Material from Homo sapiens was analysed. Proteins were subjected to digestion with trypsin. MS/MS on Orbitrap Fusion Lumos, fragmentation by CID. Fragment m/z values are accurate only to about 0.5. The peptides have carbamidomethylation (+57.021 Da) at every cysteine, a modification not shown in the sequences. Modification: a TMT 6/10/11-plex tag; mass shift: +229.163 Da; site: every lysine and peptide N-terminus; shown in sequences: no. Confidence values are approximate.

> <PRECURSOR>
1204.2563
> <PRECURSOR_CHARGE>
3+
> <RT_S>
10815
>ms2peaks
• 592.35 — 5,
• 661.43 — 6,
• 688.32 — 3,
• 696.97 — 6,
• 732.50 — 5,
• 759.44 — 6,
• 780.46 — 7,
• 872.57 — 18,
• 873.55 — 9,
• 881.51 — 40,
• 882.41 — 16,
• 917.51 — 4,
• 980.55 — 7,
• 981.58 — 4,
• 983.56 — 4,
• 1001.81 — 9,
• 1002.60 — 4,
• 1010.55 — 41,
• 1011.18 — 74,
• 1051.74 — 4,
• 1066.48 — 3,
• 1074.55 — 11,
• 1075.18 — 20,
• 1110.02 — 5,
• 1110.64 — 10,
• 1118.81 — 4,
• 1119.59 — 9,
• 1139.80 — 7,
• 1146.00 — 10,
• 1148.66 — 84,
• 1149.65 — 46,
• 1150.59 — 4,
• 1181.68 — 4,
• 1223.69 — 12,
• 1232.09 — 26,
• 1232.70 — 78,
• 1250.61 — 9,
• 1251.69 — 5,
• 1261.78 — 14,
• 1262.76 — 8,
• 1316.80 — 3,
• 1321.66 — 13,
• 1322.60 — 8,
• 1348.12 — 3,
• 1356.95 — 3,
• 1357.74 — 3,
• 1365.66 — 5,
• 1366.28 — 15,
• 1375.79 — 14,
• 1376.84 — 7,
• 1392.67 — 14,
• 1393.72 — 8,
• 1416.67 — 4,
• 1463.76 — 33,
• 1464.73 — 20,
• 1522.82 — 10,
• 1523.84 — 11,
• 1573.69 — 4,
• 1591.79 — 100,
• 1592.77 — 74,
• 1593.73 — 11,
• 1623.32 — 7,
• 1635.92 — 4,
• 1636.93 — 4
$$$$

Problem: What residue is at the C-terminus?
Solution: Arginine, written R.

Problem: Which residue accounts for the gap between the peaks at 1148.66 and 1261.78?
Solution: Gap 113.12: leucine or isoleucine (L/I), residue mass 113.08.

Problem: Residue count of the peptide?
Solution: Number of residues: 35.

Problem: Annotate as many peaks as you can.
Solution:
- 592.35: y(6)
- 780.46: y(8)
- 881.51: y(9)
- 882.41: y(9) iso1
- 917.51: b(8)
- 980.55: y(10)
- 981.58: y(10) iso1
- 1001.81: y(20)-H2O(2+)
- 1010.55: y(20)(2+)
- 1051.74: y(11)
- 1074.55: y(21)(2+)
- 1118.81: b(21)(2+)
- 1119.59: b(10)
- 1146.00: y(23)(2+)
- 1148.66: y(12)
- 1149.65: y(12) iso1
- 1232.09: b(23)(2+)
- 1250.61: b(11)
- 1251.69: b(11) iso1
- 1261.78: y(13)
- 1262.76: y(13) iso1
- 1321.66: b(12)
- 1322.60: b(12) iso1
- 1357.74: y(14)-H2O
- 1365.66: b(26)(2+)
- 1375.79: y(14)
- 1376.84: y(14) iso1
- 1392.67: b(13)
- 1393.72: b(13) iso1
- 1463.76: b(14)
- 1464.73: b(14) iso1
- 1522.82: y(15)
- 1523.84: y(15) iso1
- 1591.79: b(15)
- 1592.77: b(15) iso1
- 1635.92: y(16)
- 1636.93: y(16) iso1

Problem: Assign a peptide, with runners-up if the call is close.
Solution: LNSSGGGDSDMAAAQPGTEIFNLPAVTTSGSVSSR
How sure: very strong
Runners-up: nothing close

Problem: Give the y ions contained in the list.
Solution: y6, y8, y9, y10, y11, y12, y13, y14, y15, y16, y20, y21 and y23.

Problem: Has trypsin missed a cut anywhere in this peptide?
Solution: No.